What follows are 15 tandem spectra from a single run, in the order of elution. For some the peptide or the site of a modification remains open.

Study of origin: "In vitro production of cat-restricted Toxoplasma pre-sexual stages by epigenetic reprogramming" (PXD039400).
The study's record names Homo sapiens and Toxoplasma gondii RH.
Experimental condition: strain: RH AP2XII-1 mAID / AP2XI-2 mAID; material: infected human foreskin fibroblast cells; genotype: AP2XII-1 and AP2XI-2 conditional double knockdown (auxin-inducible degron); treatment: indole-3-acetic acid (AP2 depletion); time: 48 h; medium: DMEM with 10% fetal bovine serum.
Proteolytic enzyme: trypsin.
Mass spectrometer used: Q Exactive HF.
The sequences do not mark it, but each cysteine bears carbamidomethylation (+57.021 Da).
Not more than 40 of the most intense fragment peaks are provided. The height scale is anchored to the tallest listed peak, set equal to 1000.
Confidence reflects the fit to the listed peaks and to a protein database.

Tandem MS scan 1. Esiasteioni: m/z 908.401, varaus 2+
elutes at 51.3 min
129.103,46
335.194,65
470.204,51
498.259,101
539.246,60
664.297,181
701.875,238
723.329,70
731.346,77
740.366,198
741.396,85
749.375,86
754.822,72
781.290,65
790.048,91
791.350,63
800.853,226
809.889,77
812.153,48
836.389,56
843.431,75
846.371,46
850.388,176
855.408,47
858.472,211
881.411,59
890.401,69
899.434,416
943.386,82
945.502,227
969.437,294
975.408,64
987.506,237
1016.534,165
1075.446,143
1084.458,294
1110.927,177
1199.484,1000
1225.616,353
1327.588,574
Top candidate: DVSWKDDGGDNQYTSK as its M+1 isotope [0.99]
Fragment matches: y(3) +TSK 335.194 | y(4) +Y 498.259 | y(6) +NQ 740.366 | y(9) +GGD 969.437 | y(10) +D 1084.458 | y(11) +D 1199.484 | y(12) +K 1327.588 | y(12)(2+) 664.297 | y(14)(2+) +SW 800.853 | y(15)(2+) +V 850.388 | b(6) 731.346 | b(7) +D 846.371 | b(10) +GGD 1075.446 | y(1)-H2O 129.103 | y(6)-NH3 723.329 | b(4)-H2O 470.204 | b(9)-NH3 943.386

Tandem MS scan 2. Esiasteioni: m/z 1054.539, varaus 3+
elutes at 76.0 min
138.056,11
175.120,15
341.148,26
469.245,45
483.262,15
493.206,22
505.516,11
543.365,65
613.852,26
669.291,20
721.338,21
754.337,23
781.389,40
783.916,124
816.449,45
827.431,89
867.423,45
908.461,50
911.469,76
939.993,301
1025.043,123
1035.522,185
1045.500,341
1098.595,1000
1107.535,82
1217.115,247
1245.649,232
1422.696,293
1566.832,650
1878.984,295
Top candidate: ALGPSGSTGPTGEGIGPASPGGEKPANASDVVVAR as its M+1 isotope [0.90]
Fragment matches: y(1) +R 175.120 | y(5) 543.365 | y(8) +ASD 816.449 | y(11) +PAN 1098.595 | y(12)(2+) +K 613.852 | y(16) 1566.832 | y(16)(2+) 783.916 | y(17)(2+) +S 827.431 | y(19)(2+) +PA 911.469 | y(20) +G 1878.984 | y(20)(2+) 939.993 | y(22)(2+) +GI 1025.043 | y(26)(2+) 1217.115 | y(27)(2+) +G 1245.649 | b(6) 483.262 | b(11)-H2O 908.461 | b(26)-NH3(2+) 1107.535 | internal-PGGE 341.148 | internal-PGGEK 469.245

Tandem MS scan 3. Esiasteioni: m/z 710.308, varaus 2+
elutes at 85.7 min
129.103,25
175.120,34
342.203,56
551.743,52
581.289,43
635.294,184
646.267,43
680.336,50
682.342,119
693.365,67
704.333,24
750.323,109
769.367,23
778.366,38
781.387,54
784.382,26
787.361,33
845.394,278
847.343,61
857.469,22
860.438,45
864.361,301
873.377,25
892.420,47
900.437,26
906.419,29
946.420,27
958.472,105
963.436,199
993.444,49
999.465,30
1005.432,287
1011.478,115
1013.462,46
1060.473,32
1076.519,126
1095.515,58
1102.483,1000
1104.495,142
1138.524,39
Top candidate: MGQPCYTCVFR as its M+1 isotope [0.99]
Fragment matches: y(1) +R 175.120 | y(4) +CVF 581.289 | y(5) +T 682.342 | y(6) +Y 845.394 | y(7) +C 1005.432 | y(8) +P 1102.483 | y(8)(2+) 551.743

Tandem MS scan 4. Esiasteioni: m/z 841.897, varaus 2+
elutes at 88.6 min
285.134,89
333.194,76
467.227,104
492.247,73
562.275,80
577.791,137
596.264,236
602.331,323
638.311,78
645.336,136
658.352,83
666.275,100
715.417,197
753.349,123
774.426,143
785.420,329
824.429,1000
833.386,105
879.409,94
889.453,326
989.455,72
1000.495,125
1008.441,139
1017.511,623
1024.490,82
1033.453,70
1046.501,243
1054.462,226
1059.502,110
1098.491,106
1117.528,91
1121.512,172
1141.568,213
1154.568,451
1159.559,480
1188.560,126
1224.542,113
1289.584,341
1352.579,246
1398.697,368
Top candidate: CQ(-nh3)GSLHQDVICINR [0.35]
Fragment matches: y(4) 562.275 | y(6) +VI 774.426 | y(7) +D 889.453 | y(8) +Q 1017.511 | y(9) +H 1154.568 | y(9)(2+) 577.791

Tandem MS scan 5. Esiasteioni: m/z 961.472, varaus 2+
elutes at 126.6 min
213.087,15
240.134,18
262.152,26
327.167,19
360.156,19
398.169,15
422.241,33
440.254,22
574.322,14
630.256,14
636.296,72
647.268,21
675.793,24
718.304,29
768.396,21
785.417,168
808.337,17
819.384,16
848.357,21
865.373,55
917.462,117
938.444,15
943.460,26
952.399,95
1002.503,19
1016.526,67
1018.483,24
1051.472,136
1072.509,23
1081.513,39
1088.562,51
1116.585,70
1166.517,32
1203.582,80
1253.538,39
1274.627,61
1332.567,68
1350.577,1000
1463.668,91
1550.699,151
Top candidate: GSLLSLPSDVSGGDTGTDSR as its M+1 isotope [0.90]
Fragment matches: y(2) +SR 262.152 | y(6) 636.296 | y(8) +GD 808.337 | y(9) +G 865.373 | y(10) +S 952.399 | y(11) +V 1051.472 | y(13) +SD 1253.538 | y(14) +P 1350.577 | y(14)(2+) 675.793 | y(15) +L 1463.668 | y(16) +S 1550.699 | y(3)-NH3 360.156 | y(14)-H2O 1332.567 | b(3)-H2O 240.134 | b(5)-H2O 440.254

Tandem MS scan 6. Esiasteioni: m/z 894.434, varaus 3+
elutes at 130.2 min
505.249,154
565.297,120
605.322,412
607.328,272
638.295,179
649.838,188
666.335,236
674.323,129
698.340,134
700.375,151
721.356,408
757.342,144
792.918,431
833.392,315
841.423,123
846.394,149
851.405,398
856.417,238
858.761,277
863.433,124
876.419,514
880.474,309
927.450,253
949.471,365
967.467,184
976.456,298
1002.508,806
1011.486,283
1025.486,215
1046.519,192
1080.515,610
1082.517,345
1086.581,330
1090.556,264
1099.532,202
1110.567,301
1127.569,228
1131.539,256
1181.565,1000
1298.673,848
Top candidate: TEETSEKPSICGPPRLAHAEADER as its M+1 isotope [0.60]
Fragment matches: y(9) 1011.486 | y(18)(2+) 1002.508 | b(14)(2+) 757.342 | b(17)(2+) +RLA 927.450 | b(21)(2+) 1131.539

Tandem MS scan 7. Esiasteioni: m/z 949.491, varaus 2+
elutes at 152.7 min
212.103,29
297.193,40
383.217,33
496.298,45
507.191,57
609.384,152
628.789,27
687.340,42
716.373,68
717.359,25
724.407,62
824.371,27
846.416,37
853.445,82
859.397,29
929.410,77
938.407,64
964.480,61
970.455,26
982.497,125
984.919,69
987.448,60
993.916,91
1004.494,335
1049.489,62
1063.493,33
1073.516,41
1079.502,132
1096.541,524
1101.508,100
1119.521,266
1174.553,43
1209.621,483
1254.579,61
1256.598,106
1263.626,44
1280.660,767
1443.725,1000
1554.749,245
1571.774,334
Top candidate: GPGLQYALNEEDILHAR as its M+2 isotope [0.99]
Fragment matches: y(3) +HAR 383.217 | y(4) +L 496.298 | y(5) +I 609.384 | y(6) +D 724.407 | y(7) +E 853.445 | y(8) +E 982.497 | y(9) +N 1096.541 | y(10) +L 1209.621 | y(11) +A 1280.660 | y(12) +Y 1443.725 | y(13) +Q 1571.774 | b(3) +GPG 212.103 | b(7) 687.340 | y(8)-H2O 964.480 | y(9)-NH3 1079.502 | y(11)-NH3 1263.626 | y(13)-NH3 1554.749

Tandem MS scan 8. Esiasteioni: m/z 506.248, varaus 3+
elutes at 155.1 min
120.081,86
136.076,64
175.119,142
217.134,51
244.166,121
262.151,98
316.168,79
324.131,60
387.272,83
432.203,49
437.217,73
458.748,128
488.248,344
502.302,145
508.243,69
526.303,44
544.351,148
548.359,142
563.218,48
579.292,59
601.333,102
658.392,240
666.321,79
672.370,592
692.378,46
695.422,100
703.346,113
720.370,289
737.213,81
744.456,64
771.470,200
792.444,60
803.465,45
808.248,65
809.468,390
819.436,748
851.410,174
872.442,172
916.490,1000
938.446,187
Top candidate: HDAIAASMW(diox)DLVR [0.90]
Fragment matches: y(1) +R 175.119 | y(3) +LV 387.272 | y(4) +D 502.302 | y(5) +W(diox) 720.370 | y(6) +M 851.410 | y(7) +S 938.446 | b(3) +HDA 324.131 | b(4) +I 437.217 | b(6) +AA 579.292 | b(7) +S 666.321 | y(5)-NH3 703.346

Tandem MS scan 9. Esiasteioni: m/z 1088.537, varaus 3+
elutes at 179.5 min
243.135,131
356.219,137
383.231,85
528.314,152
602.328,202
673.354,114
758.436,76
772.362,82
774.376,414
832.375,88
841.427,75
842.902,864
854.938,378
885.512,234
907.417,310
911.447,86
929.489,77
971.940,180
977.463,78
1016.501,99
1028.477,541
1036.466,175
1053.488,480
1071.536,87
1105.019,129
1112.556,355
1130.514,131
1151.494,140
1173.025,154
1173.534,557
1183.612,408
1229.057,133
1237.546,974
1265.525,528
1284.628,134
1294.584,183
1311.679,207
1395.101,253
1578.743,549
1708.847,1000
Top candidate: SPVVLLSNM(ox)VTPSEVDGELKDEVREECSK as its M+1 isotope [0.55]
Fragment matches: y(7) 907.417 | y(8) +E 1036.466 | y(9) +D 1151.494 | y(13) 1578.743 | y(18)(2+) 1053.488 | b(4) 383.231

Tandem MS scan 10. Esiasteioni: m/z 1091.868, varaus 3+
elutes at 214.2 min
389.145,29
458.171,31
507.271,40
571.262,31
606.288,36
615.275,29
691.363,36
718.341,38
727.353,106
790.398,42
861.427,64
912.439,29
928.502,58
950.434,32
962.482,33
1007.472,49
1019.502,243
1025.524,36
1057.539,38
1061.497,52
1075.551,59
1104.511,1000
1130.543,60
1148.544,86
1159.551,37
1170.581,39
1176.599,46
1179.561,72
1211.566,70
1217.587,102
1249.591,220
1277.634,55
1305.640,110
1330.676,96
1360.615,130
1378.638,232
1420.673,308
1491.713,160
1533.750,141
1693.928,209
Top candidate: LPISDSANGGLNEQGVCVELLPGCLASTGEGR as its M+3 isotope [0.85]
Fragment matches: y(6) 606.288 | y(8) +LA 790.398 | y(9) +C 950.434 | y(10) +G 1007.472 | y(11) +P 1104.511 | y(12) +L 1217.587 | y(13) +L 1330.676 | b(10) 912.439 | b(11) +L 1025.524 | b(14)-H2O 1378.638 | internal-CVE 389.145

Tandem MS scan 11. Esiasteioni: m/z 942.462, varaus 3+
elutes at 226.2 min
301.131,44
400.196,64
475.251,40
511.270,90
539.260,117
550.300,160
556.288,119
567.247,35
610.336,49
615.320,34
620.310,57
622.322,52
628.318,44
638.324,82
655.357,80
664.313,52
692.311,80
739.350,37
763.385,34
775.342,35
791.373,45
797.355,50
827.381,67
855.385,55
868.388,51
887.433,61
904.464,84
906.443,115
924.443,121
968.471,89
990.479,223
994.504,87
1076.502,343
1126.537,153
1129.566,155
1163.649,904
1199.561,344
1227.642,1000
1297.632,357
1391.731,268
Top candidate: QTPVFVGDSGERDVEAAAGMALFAQEK as its M+2 isotope [0.90]
Fragment matches: y(4) 475.251 | y(5) +F 622.322 | y(9) 994.504 | y(19)(2+) 990.479 | y(21)(2+) +GD 1076.502 | y(23)(2+) +FV 1199.561 | y(25)(2+) +PV 1297.632

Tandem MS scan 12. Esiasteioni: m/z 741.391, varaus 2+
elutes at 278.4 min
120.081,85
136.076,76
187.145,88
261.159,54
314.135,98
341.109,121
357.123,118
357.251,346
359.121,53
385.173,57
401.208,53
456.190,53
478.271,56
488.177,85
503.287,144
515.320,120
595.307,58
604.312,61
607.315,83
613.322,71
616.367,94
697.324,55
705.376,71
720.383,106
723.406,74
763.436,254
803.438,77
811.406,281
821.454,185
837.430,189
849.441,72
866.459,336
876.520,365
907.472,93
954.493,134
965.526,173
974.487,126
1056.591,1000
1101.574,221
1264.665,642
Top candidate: ENDFVIFLLENK as its M+1 isotope [0.99]
Fragment matches: y(2) +NK 261.159 | y(4) +LE 503.287 | y(5) +L 616.367 | y(6) +F 763.436 | y(7) +I 876.520 | b(3) +END 359.121 | b(3)-H2O 341.109 | b(4)-H2O 488.177 | imm F 120.081

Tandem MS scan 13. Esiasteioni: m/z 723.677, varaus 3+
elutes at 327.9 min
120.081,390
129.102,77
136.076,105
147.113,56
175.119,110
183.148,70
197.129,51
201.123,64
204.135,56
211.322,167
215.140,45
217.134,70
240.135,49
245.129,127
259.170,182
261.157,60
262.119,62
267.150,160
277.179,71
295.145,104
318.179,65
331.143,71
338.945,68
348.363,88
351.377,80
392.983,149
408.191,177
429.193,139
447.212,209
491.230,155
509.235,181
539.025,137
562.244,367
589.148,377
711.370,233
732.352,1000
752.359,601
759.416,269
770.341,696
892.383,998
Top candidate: FFPFYTFNVLCGIDENGK as its M+1 isotope [0.65] / FFPFYTFN(deam)VLCGIDENGK [0.20]
The extra dalton could be deamidation or an isotope peak.
Fragment matches under the best match: y(1) +K 147.113 | y(2) +G 204.135 | y(3) +N 318.179 | y(5) +DE 562.244 | y(7) +GI 732.352 | y(8) +C 892.383 | b(2) +FF 295.145 | y(1)-H2O 129.102 | a(2) 267.150 | internal-FP-CO 217.134 | internal-FP 245.129 | internal-FN 262.119 | internal-LCG 331.143 | internal-PFY 408.191 | imm F 120.081 | imm Y 136.076

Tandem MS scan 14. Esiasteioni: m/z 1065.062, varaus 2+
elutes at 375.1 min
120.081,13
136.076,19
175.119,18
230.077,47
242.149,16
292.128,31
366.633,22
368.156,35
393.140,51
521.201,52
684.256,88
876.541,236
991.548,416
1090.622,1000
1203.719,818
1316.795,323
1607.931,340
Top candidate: DNYQYQLIVDQLYALLR as its M+1 isotope [0.99]
Fragment matches: y(1) +R 175.119 | y(7) 876.541 | y(8) +D 991.548 | y(9) +V 1090.622 | y(10) +I 1203.719 | y(11) +L 1316.795 | y(13) +YQ 1607.931 | b(2) +DN 230.077 | b(3) +Y 393.140 | b(4) +Q 521.201 | b(5) +Y 684.256 | internal-QL 242.149 | internal-YQ 292.128 | imm Y 136.076

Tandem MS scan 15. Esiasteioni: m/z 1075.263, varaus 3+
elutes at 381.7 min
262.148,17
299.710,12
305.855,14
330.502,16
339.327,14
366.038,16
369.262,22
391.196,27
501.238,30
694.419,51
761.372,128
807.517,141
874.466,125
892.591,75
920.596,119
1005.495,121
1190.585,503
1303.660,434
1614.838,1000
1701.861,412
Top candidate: RVLPVELIGTEALQSPTLLNAMLEQIESR as its M+3 isotope [0.85]
Fragment matches: y(2) +SR 262.148 | y(3) +E 391.196 | y(6) +EQI 761.372 | y(7) +L 874.466 | y(8) +M 1005.495 | y(10) +NA 1190.585 | y(11) +L 1303.660 | y(14) +PTL 1614.838 | y(15) +S 1701.861 | b(3) +RVL 369.262 | b(6) +PVE 694.419 | b(7) +L 807.517 | b(8) +I 920.596 | a(8) 892.591